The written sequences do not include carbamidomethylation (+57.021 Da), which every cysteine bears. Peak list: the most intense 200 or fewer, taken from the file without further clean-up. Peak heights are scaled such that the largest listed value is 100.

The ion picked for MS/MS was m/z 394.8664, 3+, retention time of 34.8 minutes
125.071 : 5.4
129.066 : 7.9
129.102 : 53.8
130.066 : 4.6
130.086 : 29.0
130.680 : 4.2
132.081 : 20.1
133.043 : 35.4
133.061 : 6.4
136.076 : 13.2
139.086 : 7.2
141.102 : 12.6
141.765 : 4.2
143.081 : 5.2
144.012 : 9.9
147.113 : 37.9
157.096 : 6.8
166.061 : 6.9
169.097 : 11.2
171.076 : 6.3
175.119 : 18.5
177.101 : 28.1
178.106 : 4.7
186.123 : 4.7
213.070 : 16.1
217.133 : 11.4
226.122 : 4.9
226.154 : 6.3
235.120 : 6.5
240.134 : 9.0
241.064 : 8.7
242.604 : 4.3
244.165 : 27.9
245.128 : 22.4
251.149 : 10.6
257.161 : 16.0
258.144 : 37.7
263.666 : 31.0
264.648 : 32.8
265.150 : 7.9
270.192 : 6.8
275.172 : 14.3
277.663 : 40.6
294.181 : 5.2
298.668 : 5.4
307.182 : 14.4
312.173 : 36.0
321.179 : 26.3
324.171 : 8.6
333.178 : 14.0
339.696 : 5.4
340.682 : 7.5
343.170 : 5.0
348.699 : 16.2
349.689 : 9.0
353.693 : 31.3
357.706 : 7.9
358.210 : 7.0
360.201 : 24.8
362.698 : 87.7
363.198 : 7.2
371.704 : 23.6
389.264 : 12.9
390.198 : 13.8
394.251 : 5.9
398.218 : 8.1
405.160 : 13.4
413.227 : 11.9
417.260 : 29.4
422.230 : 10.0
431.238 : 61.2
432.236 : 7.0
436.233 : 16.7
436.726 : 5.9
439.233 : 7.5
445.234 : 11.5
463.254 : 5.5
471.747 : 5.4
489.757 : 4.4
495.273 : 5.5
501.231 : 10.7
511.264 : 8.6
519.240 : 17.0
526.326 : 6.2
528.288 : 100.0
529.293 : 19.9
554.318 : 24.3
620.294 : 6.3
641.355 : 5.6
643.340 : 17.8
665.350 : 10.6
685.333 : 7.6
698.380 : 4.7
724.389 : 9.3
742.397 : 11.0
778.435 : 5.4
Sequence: CPFLHPAGAGR - confident, 99%
PTMs: only the fixed ones; Calculated mass: 1181.5764 Da; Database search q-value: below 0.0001; Taxon: Cupriavidus metallidurans; Precursor neutral mass: 1181.577 Da; Order not shown by the fragments: C1-P2, G8-G10
Peak labels:
- 133.04: a1
- 175.12: y1
- 264.65: y6²⁺
- 265.15: y6²⁺ isotope
- 333.18: y7²⁺
- 343.17: y4-NH3
- 358.21: int. PFL
- 360.20: y4
- 398.22: int. FLH
- 405.16: b3
- 431.24: y5
- 463.25: y9²⁺
- 495.27: int. PFLH
- 511.26: y6-NH3
- 528.29: y6
- 529.29: y6 isotope
- 665.35: y7
- 778.44: y8
Probably co-isolated: RLFHSTFATEDQK/4 at m/z 395.70, with y1 147.11, b2 270.19, y2 275.17, y3 390.20, b3 417.26, y4 519.24, b4 554.32, y5 620.29, b5 641.36, b6 742.40

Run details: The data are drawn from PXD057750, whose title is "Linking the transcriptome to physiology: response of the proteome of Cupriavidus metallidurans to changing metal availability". Sample organism: Cupriavidus metallidurans CH34. Sample conditions: medium: Tris-buffered mineral salt medium with sodium gluconate. Peptides were produced with trypsin as the protease. Instrument used: Orbitrap Exploris 480. Fragmentation used: HCD.